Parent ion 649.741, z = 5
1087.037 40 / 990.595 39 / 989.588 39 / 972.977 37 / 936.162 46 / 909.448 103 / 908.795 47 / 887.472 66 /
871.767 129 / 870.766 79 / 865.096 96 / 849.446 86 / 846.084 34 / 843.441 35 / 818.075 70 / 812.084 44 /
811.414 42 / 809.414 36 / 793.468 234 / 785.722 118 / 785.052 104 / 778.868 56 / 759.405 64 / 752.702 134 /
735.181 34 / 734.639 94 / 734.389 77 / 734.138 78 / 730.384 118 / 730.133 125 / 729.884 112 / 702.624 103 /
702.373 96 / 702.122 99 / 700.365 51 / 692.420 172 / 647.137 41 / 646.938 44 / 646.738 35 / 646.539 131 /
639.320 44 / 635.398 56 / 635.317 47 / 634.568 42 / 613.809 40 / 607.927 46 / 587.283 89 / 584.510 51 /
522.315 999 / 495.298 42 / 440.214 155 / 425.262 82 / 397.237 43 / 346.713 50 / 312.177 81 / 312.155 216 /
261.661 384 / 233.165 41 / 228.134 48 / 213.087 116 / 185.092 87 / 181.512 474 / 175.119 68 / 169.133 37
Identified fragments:
- y1 +R, 175.12
- y2 +H, 312.18
- y3 +L, 425.26
- y4 +P, 522.32
- y4^2, 261.66
- y5 +L, 635.40
- y6 +G, 692.42
- y6^2, 346.71
- y7 +T, 793.47
- y7^2, 397.24
- y9 +PV, 989.59
- y9^2, 495.30
- y22^3, 811.41
- b2 +DP, 213.09
- b3 +V, 312.16
- b4 +Q, 440.21
- b5 +F, 587.28
- b6 +I, 700.37
- b20^3, 752.70
- b21^3 +P, 785.05
- b22^3 +V, 818.08
- b24^3 +TG, 870.77
- a2, 185.09
- VQ internal, 228.13
- y9 isotope, 990.60
Possible sequences:
1) DPVQFIIDSVHYGVDQAKQDPVTGLPLHR, probability 99%
PTMs: none
Theoretical neutral mass: 3243.6677 Da
Explained intensity: 53%
Protein: EF-hand domain-containing protein (CHLRE_01g034550v5, A0A2K3E6Z0)
Neutral mass: 3243.669 Da

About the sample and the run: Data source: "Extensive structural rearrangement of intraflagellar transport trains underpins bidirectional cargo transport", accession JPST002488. The sample material stems from Chlamydomonas reinhardtii. Enzyme: trypsin. The spectra were recorded on Orbitrap Eclipse.